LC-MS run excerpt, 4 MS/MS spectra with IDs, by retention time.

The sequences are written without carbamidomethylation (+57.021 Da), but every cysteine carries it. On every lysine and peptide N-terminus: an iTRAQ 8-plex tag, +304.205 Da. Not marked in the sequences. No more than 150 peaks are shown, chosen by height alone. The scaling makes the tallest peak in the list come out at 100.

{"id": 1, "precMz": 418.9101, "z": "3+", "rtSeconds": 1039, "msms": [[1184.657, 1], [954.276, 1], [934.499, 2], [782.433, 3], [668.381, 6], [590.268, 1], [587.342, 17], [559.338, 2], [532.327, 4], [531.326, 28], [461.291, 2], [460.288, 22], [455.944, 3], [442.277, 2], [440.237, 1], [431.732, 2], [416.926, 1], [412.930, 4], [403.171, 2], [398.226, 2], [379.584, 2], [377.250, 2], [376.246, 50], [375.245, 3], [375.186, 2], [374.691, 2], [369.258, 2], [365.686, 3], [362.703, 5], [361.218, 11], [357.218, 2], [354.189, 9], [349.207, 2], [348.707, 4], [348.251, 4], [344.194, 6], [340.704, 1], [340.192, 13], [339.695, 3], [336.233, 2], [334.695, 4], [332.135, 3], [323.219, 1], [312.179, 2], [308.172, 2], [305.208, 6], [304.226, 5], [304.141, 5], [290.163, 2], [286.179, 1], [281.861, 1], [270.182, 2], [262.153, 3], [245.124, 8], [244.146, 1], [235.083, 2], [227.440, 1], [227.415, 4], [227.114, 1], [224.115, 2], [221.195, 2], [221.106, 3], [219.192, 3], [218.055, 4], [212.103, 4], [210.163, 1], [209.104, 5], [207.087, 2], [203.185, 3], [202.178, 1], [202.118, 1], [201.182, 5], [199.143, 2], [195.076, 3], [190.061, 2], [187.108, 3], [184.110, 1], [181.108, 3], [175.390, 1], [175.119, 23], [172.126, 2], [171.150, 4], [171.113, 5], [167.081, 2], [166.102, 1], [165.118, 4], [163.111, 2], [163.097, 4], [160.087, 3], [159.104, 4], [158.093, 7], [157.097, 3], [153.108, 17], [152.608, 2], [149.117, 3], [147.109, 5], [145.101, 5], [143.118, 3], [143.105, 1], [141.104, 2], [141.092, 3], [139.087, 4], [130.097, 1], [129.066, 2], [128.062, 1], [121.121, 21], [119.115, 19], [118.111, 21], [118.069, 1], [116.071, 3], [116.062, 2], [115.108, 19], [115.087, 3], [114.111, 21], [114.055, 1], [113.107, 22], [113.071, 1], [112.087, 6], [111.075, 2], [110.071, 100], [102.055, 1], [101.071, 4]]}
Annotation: 175.119: y1, 262.153: y2, 361.218: y3, 460.288: y4, 531.326: y5, 668.381: y6, 334.695: y6²⁺, 782.433: y7, 440.237: y8²⁺, 376.246: b1, 587.342: b3, 362.703: b4²⁺, 398.226: b5²⁺, 158.093: y1-NH3, 245.124: y2-NH3, 344.194: y3-NH3, 442.277: y4-H2O, 431.732: y8-NH3²⁺, 354.189: b4-NH3²⁺, 348.251: a1, 143.118: AV-CO internal, 171.113: AV internal, 171.150: VV-CO internal, 181.108: HA-CO internal, 184.110: PN-CO internal, 187.108: VS internal, 199.143: VV internal, 209.104: HA internal, 212.103: PN internal, 270.182: AVV internal, 308.172: HAV internal, 110.071: imm H, 112.087: imm R-NH3, 113.107: tag reporter, 114.111: tag reporter, 115.108: tag reporter, 118.111: tag reporter, 119.115: tag reporter, 121.121: tag reporter, 111.075: imm H 13C, 377.250: b1 13C, 461.291: y4 13C, 532.327: y5 13C
Potential peptides:
#1 APNHAVVSR - 0.99
PTMs: only the fixed ones | Formula: C47[13C]7H91N18[15N]O15 | Calculated monoisotopic mass: 1253.7147 Da | Error: -5.0 ppm | Share of listed intensity explained: 69% | Observed mass: 1253.708 Da

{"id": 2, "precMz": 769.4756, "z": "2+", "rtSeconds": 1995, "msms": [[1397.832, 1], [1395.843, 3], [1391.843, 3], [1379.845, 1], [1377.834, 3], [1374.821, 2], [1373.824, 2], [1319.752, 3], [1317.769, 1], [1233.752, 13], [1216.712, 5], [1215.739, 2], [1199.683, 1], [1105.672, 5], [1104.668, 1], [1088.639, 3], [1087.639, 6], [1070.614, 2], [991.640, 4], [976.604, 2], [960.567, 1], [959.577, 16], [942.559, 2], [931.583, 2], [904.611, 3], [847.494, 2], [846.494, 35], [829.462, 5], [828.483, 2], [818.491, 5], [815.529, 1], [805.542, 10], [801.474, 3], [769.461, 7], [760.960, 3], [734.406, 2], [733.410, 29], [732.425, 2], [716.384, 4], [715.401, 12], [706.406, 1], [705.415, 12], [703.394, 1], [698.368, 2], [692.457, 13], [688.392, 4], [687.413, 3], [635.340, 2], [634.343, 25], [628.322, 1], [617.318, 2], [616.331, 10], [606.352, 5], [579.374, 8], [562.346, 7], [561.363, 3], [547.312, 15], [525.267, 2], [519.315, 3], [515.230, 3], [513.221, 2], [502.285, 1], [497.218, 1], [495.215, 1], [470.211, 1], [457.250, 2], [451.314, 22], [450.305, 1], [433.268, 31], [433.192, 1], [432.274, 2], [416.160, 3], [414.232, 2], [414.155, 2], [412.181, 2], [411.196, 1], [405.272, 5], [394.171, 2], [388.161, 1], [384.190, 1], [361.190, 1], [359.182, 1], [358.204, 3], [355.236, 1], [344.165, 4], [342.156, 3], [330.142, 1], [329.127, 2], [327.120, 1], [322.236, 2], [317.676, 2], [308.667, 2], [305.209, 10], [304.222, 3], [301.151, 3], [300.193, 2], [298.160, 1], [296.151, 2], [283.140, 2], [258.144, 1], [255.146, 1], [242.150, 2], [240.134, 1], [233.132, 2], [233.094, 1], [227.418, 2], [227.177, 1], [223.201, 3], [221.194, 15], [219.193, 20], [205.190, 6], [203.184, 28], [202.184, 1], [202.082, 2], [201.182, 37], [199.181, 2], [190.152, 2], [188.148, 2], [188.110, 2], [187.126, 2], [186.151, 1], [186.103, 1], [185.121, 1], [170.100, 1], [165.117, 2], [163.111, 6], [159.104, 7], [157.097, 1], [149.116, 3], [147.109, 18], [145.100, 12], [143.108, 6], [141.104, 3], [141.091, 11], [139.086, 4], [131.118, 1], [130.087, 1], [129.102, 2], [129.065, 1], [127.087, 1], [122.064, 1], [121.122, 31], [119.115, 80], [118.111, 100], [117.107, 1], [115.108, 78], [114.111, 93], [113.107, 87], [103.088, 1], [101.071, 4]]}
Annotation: 451.314: y1, 579.374: y2, 692.457: y3, 805.542: y4, 904.611: y5, 991.640: y6, 1105.672: y7, 433.268: b1, 547.312: b2, 634.343: b3, 733.410: b4, 846.494: b5, 959.577: b6, 1087.639: b7, 561.363: y2-H2O, 562.346: y2-NH3, 616.331: b3-H2O, 617.318: b3-NH3, 715.401: b4-H2O, 716.384: b4-NH3, 828.483: b5-H2O, 829.462: b5-NH3, 942.559: b6-NH3, 1070.614: b7-NH3, 405.272: a1, 519.315: a2, 606.352: a3, 705.415: a4, 931.583: a6, 760.960: p-NH3²⁺, 199.181: LL-CO internal, 202.082: NS internal, 227.177: LL internal, 242.150: LQ internal, 283.140: NSV-H2O internal, 300.193: SVL internal, 301.151: NSV internal, 414.232: NSVL internal, 101.071: imm Q, 305.209: tag ion, 113.107: tag reporter, 114.111: tag reporter, 115.108: tag reporter, 117.107: tag reporter, 118.111: tag reporter, 119.115: tag reporter, 121.122: tag reporter, 635.340: b3 13C, 847.494: b5 13C, 1088.639: b7 13C
Potential peptides:
#1 QNSVLLQK - 0.99
PTMs: only the fixed ones | Formula: C54[13C]14H120N18[15N]2O19 | Calculated monoisotopic mass: 1536.9449 Da | Error: -5.4 ppm | Share of listed intensity explained: 70% | Observed mass: 1536.937 Da

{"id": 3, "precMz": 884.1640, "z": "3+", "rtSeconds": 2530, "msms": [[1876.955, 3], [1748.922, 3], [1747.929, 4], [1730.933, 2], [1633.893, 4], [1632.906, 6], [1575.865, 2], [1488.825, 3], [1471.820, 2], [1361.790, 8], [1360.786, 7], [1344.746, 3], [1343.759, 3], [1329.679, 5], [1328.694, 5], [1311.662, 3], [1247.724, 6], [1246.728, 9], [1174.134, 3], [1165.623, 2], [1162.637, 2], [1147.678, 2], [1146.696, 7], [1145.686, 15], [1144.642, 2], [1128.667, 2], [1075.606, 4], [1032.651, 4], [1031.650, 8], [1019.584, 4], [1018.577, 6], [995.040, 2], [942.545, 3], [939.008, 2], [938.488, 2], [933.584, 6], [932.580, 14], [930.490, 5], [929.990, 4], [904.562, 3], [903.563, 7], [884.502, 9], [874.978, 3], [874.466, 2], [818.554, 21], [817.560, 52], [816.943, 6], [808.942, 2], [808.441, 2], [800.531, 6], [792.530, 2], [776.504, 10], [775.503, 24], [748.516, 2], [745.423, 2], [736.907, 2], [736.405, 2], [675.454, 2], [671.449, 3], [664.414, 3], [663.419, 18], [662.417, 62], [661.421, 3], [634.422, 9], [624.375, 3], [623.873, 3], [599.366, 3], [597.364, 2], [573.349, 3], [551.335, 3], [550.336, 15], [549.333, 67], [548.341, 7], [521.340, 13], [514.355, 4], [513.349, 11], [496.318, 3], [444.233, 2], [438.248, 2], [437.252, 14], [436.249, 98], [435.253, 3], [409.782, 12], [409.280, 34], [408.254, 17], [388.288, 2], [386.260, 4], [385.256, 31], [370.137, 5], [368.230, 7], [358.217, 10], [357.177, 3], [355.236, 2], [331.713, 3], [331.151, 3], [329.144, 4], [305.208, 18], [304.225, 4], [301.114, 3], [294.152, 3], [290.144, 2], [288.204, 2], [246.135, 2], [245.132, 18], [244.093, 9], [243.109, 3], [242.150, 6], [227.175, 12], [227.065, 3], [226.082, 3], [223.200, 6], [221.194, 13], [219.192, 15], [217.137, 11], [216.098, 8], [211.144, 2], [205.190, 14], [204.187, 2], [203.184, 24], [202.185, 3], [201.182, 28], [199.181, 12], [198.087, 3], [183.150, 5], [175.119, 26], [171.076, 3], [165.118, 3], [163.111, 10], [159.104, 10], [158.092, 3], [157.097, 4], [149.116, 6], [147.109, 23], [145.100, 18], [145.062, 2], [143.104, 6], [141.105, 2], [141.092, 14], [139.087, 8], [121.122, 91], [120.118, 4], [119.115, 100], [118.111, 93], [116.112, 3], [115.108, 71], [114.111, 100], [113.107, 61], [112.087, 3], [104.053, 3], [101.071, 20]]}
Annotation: 175.119: y1, 288.204: y2, 385.256: y3, 817.560: y4, 409.280: y4²⁺, 932.580: y5, 1031.650: y6, 1145.686: y7, 573.349: y7²⁺, 1246.728: y8, 623.873: y8²⁺, 1360.786: y9, 1488.825: y10, 1575.865: y11, 1632.906: y12, 816.943: y12²⁺, 1747.929: y13, 874.466: y13²⁺, 938.488: y14²⁺, 995.040: y15²⁺, 436.249: b1, 549.333: b2, 662.417: b3, 775.503: b4, 903.563: b5, 1018.577: b6, 1075.606: b7, 1162.637: b8, 158.092: y1-NH3, 368.230: y3-NH3, 800.531: y4-NH3, 1128.667: y7-NH3, 1343.759: y9-NH3, 1471.820: y10-NH3, 736.405: y10-NH3²⁺, 808.441: y12-NH3²⁺, 929.990: y14-NH3²⁺, 1144.642: b8-H2O, 408.254: a1, 521.340: a2, 634.422: a3, 145.062: GS internal, 183.150: PL-CO internal, 198.087: SQ-H2O internal, 199.181: IL-CO internal, 211.144: PL internal, 216.098: SQ internal, 227.175: IL internal, 242.150: IQ internal, 243.109: QN internal, 244.093: QD internal, 301.114: QDG internal, 329.144: NVD internal, 357.177: IQD internal, 101.071: imm Q, 104.053: imm M, 112.087: imm R-NH3, 113.107: tag reporter, 114.111: tag reporter, 115.108: tag reporter, 116.112: tag reporter, 118.111: tag reporter, 119.115: tag reporter, 120.118: tag reporter, 121.122: tag reporter, 386.260: y3 13C, 409.782: y4²⁺ 13C, 437.252: b1 13C, 550.336: b2 13C, 551.335: b2 13C2, 624.375: y8²⁺ 13C, 663.419: b3 13C, 736.907: y10-NH3²⁺ 13C, 776.504: b4 13C, 808.942: y12-NH3²⁺ 13C, 904.562: b5 13C, 930.490: y14-NH3²⁺ 13C, 933.584: y5 13C, 1019.584: b6 13C, 1032.651: y6 13C, 1146.696: y7 13C, 1247.724: y8 13C, 1361.790: y9 13C, 1748.922: y13 13C
Potential peptides:
#1 MILIQDGSQNTNVDKPLR - 0.99
PTMs: only the fixed ones | Formula: C100[13C]14H196N32[15N]2O35S | Calculated monoisotopic mass: 2649.4733 Da | Error: -1.2 ppm | Share of listed intensity explained: 76% | Observed mass: 2649.470 Da

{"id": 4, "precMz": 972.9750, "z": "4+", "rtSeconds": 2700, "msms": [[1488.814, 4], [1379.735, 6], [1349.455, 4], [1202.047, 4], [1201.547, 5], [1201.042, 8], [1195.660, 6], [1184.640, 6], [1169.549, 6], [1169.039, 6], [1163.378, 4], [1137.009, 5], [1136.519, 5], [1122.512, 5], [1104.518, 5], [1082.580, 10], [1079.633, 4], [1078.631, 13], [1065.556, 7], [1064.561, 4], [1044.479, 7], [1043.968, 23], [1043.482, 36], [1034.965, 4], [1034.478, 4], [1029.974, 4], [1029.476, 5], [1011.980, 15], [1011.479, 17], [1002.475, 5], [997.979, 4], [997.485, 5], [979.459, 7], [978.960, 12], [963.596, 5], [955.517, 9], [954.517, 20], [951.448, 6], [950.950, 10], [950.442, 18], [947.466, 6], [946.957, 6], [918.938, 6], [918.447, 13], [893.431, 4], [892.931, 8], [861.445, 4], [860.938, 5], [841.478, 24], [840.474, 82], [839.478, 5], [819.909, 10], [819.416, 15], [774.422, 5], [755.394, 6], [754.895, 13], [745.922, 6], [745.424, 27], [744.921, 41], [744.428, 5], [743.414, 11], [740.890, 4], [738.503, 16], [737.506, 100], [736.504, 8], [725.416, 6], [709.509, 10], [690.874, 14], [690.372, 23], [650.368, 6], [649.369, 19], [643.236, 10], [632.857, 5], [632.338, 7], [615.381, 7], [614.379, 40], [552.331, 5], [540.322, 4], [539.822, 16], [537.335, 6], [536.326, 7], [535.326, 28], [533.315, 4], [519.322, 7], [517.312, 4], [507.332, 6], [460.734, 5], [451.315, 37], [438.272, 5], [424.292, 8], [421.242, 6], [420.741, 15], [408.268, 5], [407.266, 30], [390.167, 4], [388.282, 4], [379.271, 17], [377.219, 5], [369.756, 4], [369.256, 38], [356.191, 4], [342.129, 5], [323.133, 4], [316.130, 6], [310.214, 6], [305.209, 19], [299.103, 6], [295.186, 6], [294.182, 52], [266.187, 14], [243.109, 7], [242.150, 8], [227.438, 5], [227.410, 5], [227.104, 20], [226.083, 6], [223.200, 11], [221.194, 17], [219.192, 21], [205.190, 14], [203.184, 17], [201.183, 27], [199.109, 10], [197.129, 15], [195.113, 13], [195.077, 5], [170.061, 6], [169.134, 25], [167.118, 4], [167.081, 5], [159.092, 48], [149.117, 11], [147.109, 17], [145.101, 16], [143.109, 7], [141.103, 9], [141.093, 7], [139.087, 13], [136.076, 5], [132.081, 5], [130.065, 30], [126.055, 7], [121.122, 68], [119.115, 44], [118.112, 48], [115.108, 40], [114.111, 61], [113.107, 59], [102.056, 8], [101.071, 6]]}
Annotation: 451.315: y1, 614.379: y2, 743.414: y3, 840.474: y4, 420.741: y4²⁺, 954.517: y5, 1082.580: y6, 1195.660: y7, 1488.814: y10, 744.921: y10²⁺, 737.506: b1, 369.256: b1²⁺, 963.596: b3, 1078.631: b4, 539.822: b4²⁺, 632.857: b5²⁺, 1379.735: b6, 690.372: b6²⁺, 754.895: b7²⁺, 819.416: b8²⁺, 892.931: b9²⁺, 950.442: b10²⁺, 978.960: b11²⁺, 1043.482: b12²⁺, 1136.519: b13²⁺, 1201.042: b14²⁺, 725.416: y3-H2O, 1064.561: y6-H2O, 1065.556: y6-NH3, 1034.478: b12-H2O²⁺, 1034.965: b12-NH3²⁺, 709.509: a1, 167.118: PP-CO internal, 169.134: PV-CO internal, 195.113: PP internal, 197.129: PV internal, 199.109: PE-CO internal, 227.104: PE internal, 242.150: IQ internal, 243.109: QN internal, 294.182: PPV internal, 310.214: PVI internal, 316.130: EW internal, 342.129: PED internal, 356.191: IQN internal, 390.167: PEY internal, 407.266: PPVI internal, 438.272: PVIQ internal, 535.326: PPVIQ internal, 643.236: PEDWD internal, 649.369: PPVIQN internal, 101.071: imm Q, 102.056: imm E, 136.076: imm Y, 159.092: imm W, 305.209: tag ion, 113.107: tag reporter, 114.111: tag reporter, 115.108: tag reporter, 118.112: tag reporter, 119.115: tag reporter, 121.122: tag reporter, 295.186: PPV internal 13C, 369.756: b1²⁺ 13C, 408.268: PPVI internal 13C, 421.242: y4²⁺ 13C, 536.326: PPVIQ internal 13C, 540.322: b4²⁺ 13C, 615.381: y2 13C, 650.368: PPVIQN internal 13C, 690.874: b6²⁺ 13C, 738.503: b1 13C, 745.424: y10²⁺ 13C, 745.922: y10²⁺ 13C2, 755.394: b7²⁺ 13C, 841.478: y4 13C, 893.431: b9²⁺ 13C, 950.950: b10²⁺ 13C, 951.448: b10²⁺ 13C2, 955.517: y5 13C, 979.459: b11²⁺ 13C, 1079.633: b4 13C, 1201.547: b14²⁺ 13C, 1202.047: b14²⁺ 13C2
Potential peptides:
#1 KPEDWDEEM[Oxidation]DGEWEPPVIQNPEYK - 0.99
PTMs: oxidation on M9 | Formula: C153[13C]21H258N39[15N]3O56S | Calculated monoisotopic mass: 3887.8968 Da | Error: -6.7 ppm | Share of listed intensity explained: 73% | Observed mass: 3887.871 Da

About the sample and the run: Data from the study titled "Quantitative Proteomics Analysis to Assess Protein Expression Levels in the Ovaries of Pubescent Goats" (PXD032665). Organism: Capra hircus. Sample conditions: strain: Anhui white goat; material: ovary; itraq mix: prepubertal and pubertal ovaries. Protein cleavage by trypsin. The measurements were made on Q Exactive HF.